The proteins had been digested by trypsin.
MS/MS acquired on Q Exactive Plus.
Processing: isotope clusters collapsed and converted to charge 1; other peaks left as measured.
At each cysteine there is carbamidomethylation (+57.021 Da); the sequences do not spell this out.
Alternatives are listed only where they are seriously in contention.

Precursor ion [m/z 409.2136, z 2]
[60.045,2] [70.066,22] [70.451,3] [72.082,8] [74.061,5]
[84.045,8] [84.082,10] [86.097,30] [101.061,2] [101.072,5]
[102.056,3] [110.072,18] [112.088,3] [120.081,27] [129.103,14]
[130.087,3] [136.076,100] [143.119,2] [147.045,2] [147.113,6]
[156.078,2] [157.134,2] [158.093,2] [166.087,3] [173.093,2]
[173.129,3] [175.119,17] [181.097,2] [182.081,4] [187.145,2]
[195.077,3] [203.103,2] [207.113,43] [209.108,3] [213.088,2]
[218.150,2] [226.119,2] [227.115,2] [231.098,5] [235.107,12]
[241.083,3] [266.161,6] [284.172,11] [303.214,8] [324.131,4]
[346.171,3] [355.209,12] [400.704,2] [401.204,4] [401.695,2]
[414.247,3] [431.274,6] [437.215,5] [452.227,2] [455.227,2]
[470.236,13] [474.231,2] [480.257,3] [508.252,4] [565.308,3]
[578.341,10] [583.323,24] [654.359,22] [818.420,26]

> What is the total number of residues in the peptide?
Its length is 7 residues.

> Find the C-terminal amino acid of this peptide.
That is lysine (K).

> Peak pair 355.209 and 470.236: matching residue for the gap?
It works out to 115.027, which fits aspartate (D) (residue mass 115.027).

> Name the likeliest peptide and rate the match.
YAIDAHK
Assignment confidence: high, 99%

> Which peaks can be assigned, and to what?
immonium K-NH3 at 84.082 | immonium L/I at 86.097 | immonium H at 110.072 | y1-H2O at 129.103 | y1-NH3 at 130.087 | immonium Y at 136.076 | y1 at 147.113 | a2 at 207.113 | b2 at 235.107 | y2-H2O at 266.161 | y2 at 284.172 | int DAH at 324.131 | y3 at 355.209 | precursor-NH3++ at 400.704 | int IDAH at 437.215 | y4-H2O at 452.227 | y4 at 470.236 | y5-H2O at 565.308 | y5 at 583.323 | y6 at 654.359